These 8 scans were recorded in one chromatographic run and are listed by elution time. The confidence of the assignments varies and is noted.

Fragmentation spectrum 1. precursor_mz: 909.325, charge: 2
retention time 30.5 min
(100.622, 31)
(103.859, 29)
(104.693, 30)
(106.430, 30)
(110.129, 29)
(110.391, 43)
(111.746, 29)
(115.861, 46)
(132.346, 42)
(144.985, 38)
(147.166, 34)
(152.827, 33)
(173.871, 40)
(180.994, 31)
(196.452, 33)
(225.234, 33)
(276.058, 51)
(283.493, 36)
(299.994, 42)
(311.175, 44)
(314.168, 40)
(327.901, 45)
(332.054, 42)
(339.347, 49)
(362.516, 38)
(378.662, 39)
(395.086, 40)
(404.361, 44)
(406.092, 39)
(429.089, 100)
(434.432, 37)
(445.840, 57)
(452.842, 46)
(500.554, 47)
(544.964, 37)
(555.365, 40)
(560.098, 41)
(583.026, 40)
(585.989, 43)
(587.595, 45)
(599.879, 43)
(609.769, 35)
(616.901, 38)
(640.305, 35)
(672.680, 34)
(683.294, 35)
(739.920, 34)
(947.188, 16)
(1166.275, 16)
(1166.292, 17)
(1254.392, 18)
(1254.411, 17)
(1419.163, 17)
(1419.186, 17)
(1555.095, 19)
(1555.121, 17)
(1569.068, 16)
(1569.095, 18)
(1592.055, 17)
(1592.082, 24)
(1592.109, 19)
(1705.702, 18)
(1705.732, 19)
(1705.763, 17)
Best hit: not identified
Precursor neutral mass: 1816.635 Da

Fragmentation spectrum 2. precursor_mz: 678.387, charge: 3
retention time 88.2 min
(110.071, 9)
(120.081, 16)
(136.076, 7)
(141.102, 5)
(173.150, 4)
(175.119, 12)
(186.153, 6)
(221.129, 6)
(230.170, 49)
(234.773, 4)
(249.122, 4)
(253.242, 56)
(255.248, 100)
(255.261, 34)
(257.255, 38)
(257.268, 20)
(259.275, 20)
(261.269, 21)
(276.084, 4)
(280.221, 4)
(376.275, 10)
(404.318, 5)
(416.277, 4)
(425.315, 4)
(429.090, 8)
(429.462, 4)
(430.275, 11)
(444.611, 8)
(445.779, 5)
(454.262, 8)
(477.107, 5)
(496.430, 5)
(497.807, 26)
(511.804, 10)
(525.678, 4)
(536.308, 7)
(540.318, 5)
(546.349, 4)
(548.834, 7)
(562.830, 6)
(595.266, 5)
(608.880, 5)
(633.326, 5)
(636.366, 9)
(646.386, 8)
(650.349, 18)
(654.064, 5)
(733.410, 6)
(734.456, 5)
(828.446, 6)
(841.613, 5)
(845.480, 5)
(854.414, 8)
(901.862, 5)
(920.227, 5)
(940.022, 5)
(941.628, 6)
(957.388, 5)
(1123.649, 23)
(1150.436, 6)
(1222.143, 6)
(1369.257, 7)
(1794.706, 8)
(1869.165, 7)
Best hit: (tmt)-K(tmt)NTGYTFINC(cam)K(tmt) (confidence 85%)
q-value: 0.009 | Source protein: Elongation factor Ts, mitochondrial (TSFM, A0A3Q2C708) | Precursor neutral mass: 2032.139 Da | Order taken from the database: K1-G4, F7-I8
Annotation:
  376.28 y(1)+
  536.31 y(2)+
  650.35 y(3)+
  430.28 b(4)++
  511.80 b(5)++
  1123.65 b(6)+
  633.33 y(3)-NH3+
  120.08 imm. F
  136.08 imm. Y
  230.17 whole tag

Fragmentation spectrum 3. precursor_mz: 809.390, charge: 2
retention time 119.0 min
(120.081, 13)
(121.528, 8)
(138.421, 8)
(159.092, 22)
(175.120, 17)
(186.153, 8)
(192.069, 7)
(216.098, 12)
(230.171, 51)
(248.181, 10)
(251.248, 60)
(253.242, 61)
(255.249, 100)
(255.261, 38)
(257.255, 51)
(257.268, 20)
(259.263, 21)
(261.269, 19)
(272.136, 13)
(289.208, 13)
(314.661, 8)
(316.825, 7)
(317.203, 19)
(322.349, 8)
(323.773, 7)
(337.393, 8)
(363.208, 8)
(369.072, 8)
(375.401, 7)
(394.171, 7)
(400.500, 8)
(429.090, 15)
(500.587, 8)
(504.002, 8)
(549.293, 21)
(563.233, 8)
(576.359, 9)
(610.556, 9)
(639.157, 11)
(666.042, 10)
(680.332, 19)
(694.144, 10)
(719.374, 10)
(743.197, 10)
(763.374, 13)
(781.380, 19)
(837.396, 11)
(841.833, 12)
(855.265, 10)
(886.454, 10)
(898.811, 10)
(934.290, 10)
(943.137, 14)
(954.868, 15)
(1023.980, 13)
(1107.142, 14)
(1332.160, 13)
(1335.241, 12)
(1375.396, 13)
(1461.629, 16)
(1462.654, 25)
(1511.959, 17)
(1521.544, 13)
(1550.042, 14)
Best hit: (tmt)-SMTMTWSQFNR (confidence 75%)
Precursor neutral mass: 1616.765 Da
Annotation:
  175.12 y(1)+
  837.40 y(6)+
  317.20 b(1)+
  549.29 b(3)+
  680.33 b(4)+
  781.38 b(5)+
  272.14 y(2)-NH3+
  763.37 b(5)-H2O+
  289.21 a(1)+
  120.08 imm. F
  159.09 imm. W
  230.17 whole tag

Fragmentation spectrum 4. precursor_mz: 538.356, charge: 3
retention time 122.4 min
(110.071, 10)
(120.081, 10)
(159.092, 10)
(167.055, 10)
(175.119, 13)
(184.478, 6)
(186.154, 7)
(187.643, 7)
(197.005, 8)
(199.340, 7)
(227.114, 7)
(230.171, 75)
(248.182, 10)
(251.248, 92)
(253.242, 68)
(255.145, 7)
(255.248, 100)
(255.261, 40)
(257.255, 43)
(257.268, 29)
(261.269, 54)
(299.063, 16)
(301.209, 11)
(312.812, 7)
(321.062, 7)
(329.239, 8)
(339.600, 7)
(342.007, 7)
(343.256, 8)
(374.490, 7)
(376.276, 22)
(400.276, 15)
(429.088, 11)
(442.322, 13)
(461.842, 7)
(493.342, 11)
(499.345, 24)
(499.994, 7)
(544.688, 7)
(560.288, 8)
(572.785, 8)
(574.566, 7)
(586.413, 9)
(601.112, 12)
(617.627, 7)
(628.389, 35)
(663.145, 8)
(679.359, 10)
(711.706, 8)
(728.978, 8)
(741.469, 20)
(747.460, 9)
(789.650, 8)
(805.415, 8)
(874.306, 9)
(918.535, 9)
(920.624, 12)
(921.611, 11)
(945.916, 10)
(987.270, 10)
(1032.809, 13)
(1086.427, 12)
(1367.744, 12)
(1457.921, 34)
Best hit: (tmt)-AVVEILLK(tmt)NR (confidence 80%)
Precursor neutral mass: 1612.046 Da
Annotation:
  175.12 y(1)+
  493.34 y(6)++
  301.21 b(1)+
  400.28 b(2)+
  499.35 b(3)+
  628.39 b(4)+
  741.47 b(5)+
  230.17 whole tag

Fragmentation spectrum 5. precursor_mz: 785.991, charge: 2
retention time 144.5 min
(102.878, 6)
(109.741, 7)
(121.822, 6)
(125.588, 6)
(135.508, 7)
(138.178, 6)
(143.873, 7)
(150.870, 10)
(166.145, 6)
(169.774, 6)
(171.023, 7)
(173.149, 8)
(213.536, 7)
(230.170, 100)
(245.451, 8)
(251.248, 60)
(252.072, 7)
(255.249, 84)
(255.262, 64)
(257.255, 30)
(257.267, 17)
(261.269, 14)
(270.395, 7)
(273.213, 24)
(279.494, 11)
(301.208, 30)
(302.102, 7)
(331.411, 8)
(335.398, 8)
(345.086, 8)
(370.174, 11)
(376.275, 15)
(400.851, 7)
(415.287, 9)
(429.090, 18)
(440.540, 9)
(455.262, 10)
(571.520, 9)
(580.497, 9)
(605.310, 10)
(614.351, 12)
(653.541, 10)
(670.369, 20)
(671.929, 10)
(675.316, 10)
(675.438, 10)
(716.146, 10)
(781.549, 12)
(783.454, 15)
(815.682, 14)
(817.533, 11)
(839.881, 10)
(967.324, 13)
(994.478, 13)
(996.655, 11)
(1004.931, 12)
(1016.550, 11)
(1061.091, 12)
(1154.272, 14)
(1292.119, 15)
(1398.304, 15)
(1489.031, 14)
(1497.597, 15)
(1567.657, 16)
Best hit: (tmt)-APNSALLWLK(tmt) (confidence 65%)
Precursor neutral mass: 1569.967 Da
Annotation:
  376.28 y(1)+
  675.44 y(3)+
  301.21 b(1)+
  670.37 b(5)+
  783.45 b(6)+
  273.21 a(1)+
  230.17 whole tag

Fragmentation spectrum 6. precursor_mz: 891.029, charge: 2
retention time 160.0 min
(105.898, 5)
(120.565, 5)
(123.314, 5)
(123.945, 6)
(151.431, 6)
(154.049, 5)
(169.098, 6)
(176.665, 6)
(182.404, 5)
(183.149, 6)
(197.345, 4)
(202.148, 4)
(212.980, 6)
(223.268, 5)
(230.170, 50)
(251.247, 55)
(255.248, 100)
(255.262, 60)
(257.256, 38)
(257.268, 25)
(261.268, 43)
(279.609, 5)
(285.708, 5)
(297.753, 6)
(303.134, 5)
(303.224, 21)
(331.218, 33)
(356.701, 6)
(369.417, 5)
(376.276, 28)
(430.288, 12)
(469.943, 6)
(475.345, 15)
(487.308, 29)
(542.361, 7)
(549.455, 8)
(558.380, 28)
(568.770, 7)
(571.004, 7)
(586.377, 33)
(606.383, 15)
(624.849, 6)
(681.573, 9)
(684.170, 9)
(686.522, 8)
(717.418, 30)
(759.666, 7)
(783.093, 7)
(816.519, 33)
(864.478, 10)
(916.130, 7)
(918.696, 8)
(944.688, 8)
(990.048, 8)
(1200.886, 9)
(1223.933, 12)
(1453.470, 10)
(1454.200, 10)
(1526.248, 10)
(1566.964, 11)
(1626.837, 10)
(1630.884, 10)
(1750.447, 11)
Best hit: no confident match
Precursor neutral mass: 1780.043 Da

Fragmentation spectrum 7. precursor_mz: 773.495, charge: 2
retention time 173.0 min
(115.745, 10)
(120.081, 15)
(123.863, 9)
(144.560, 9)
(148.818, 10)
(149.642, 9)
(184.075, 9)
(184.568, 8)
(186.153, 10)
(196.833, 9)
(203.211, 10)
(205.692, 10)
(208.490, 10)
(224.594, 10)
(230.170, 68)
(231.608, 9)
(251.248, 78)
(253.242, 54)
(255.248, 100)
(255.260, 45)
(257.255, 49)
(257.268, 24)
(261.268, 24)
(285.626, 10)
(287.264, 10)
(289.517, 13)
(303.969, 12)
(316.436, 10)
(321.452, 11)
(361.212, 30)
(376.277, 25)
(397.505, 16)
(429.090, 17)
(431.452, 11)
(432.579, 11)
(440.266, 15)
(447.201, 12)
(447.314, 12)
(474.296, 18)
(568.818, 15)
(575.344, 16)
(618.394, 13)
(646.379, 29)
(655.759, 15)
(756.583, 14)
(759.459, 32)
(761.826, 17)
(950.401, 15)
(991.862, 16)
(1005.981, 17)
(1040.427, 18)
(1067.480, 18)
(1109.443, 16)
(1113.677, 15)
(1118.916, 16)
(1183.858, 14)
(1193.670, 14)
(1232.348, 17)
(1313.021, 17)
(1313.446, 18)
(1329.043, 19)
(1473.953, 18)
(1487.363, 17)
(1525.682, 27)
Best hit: (tmt)-MLTALLNIAK(tmt) (confidence 90%)
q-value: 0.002 | Source protein: Microsomal triglyceride transfer protein (A0A3Q2CVG4) | Precursor neutral mass: 1544.975 Da | Order taken from the database: L6-I8
Annotation:
  376.28 y(1)+
  447.31 y(2)+
  361.21 b(1)+
  474.30 b(2)+
  575.34 b(3)+
  646.38 b(4)+
  759.46 b(5)+
  230.17 whole tag

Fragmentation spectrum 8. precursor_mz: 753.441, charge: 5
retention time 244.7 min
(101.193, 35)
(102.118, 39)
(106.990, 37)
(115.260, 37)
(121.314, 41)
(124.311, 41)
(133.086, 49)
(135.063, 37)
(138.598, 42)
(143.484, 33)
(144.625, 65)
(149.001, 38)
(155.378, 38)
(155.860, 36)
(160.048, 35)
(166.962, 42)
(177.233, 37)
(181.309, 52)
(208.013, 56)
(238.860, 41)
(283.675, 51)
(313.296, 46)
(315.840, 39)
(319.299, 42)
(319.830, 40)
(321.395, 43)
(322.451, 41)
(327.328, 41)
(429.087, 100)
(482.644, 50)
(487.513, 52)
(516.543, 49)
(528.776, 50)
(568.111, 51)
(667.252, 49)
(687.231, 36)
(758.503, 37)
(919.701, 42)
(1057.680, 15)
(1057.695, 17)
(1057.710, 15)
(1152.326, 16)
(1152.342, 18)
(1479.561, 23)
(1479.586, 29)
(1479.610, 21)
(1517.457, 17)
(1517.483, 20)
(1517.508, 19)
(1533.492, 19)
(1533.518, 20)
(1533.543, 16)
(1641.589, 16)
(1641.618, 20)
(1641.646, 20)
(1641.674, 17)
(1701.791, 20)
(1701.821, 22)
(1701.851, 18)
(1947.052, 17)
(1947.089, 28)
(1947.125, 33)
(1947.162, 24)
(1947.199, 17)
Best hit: no peptide assigned
Precursor neutral mass: 3762.169 Da

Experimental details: The origin of the sample is Cyprinodon variegatus. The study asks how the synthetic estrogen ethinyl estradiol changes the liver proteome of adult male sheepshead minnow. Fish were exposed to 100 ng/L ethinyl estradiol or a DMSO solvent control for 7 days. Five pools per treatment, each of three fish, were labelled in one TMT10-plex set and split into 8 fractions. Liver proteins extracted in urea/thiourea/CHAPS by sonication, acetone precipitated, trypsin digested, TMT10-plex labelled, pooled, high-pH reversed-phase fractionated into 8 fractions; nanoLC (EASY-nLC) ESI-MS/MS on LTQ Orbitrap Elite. Conditions of this sample: run type: fraction series; material: liver; sex: male; TMT mix: 5 ethinyl estradiol 100 ng/L pools and 5 solvent control (DMSO) pools; time: 7 days exposure. The enzyme used for digestion was trypsin. The mass spectrometer used for acquisition was LTQ Orbitrap Elite.